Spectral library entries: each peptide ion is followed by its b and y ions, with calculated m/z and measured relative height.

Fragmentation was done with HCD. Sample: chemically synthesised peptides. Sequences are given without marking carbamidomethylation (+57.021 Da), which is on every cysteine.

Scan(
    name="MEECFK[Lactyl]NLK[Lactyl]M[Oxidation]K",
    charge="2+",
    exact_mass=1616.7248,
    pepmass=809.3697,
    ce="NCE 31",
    moz=np.array([147.113, 261.090, 294.148, 390.133, 461.257, 494.264, 534.792, 607.348, 614.807, 721.391, 743.849, 921.507, 1068.576, 1357.649]),
    ab=np.array([52, 100, 50, 23, 11, 50, 7, 27, 2, 51, 2, 30, 27, 2]),
    label=["y1", "b2", "y2", "b3", "y6^2", "y3", "y7^2", "y4", "y8^2", "y5", "y10^2", "y6", "y7", "y9"]
)

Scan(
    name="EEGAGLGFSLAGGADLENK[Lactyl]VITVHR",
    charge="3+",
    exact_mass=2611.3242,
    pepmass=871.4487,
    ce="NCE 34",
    moz=np.array([175.119, 259.092, 312.178, 316.114, 411.246, 512.294, 519.806, 625.378, 724.446, 790.923, 826.442, 924.562, 926.500, 1028.545, 1038.605, 1167.648, 1280.732, 1395.759, 1466.796, 1523.818, 1580.839, 1651.876]),
    ab=np.array([72, 19, 51, 15, 24, 100, 7, 87, 62, 10, 15, 29, 12, 11, 46, 57, 26, 27, 13, 19, 58, 32]),
    label=["y1", "b2", "y2", "b3", "y3", "y4", "y8^2", "y5", "y6", "y14^2", "y15^2", "y7", "y17^2", "y19^2", "y8", "y9", "y10", "y11", "y12", "y13", "y14", "y15"]
)

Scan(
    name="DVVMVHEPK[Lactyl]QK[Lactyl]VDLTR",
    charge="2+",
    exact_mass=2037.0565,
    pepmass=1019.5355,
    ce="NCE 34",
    moz=np.array([175.119, 215.103, 314.171, 389.251, 445.212, 504.278, 544.280, 614.848, 681.339, 747.899, 797.433, 810.381, 1228.690, 1357.732, 1494.791, 1593.859]),
    ab=np.array([22, 27, 73, 21, 26, 6, 21, 5, 17, 15, 5, 13, 100, 34, 37, 8]),
    label=["y1", "b2", "b3", "y3", "b4", "y4", "b5", "y9^2", "b6", "y11^2", "y12^2", "b7", "y9", "y10", "y11", "y12"]
)

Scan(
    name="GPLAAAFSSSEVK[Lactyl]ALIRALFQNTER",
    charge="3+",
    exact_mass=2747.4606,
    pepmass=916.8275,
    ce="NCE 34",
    moz=np.array([155.081, 175.119, 268.166, 304.162, 339.203, 410.240, 481.277, 715.377]),
    ab=np.array([12, 69, 100, 13, 51, 51, 23, 56]),
    label=["b2", "y1", "b3", "y2", "b4", "b5", "b6", "b8"]
)

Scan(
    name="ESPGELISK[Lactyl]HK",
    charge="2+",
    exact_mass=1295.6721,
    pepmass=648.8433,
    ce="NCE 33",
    moz=np.array([147.113, 217.082, 284.172, 484.288, 492.280, 500.199, 540.806, 571.320, 684.404, 797.488, 926.531, 983.552, 1013.515, 1080.605]),
    ab=np.array([19, 9, 13, 6, 6, 2, 100, 32, 22, 23, 9, 24, 3, 18]),
    label=["y1", "b2", "y2", "y3", "y8^2", "b5", "y9^2", "y4", "y5", "y6", "y7", "y8", "b9", "y9"]
)

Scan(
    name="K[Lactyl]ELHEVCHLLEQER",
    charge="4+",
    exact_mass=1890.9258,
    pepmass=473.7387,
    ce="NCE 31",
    moz=np.array([175.119, 222.129, 237.122, 270.145, 290.658, 304.162, 330.166, 394.219, 432.220, 462.749, 484.729, 530.264, 561.263, 573.279, 580.309, 609.800, 674.347, 730.864, 781.891, 787.431, 808.420, 924.490, 1331.678]),
    ab=np.array([89, 1, 8, 8, 11, 7, 24, 6, 31, 6, 42, 2, 100, 3, 6, 6, 69, 2, 2, 17, 1, 7, 2]),
    label=["y1", "b3^2", "b5^3", "b6^3", "b4^2", "y2", "b2", "y6^2", "y3", "y7^2", "b7^2", "b12^3", "y4", "b13^3", "b4", "b9^2", "y5", "b11^2", "y12^2", "y6", "b6", "y7", "b10"]
)

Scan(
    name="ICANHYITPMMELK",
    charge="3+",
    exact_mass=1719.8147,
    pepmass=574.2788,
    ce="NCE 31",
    moz=np.array([147.113, 260.197, 274.122, 298.634, 326.164, 374.690, 380.166, 389.239, 425.214, 520.280, 535.758, 596.261, 601.278, 631.817, 651.320, 688.839, 724.357, 748.373, 759.324, 804.373, 849.421, 872.408, 962.505, 1125.568, 1332.590, 1461.632]),
    ab=np.array([100, 50, 25, 4, 13, 8, 17, 14, 2, 7, 5, 19, 3, 6, 12, 3, 5, 33, 30, 26, 22, 8, 22, 19, 1, 1]),
    label=["y1", "y2", "b2", "b5^2", "y5^2", "y6^2", "b6^2", "y3", "y7^2", "y4", "b9^2", "b5", "b10^2", "y10^2", "y5", "y11^2", "y12^2", "y6", "b6", "y13^2", "y7", "b7", "y8", "y9", "b11", "b12"]
)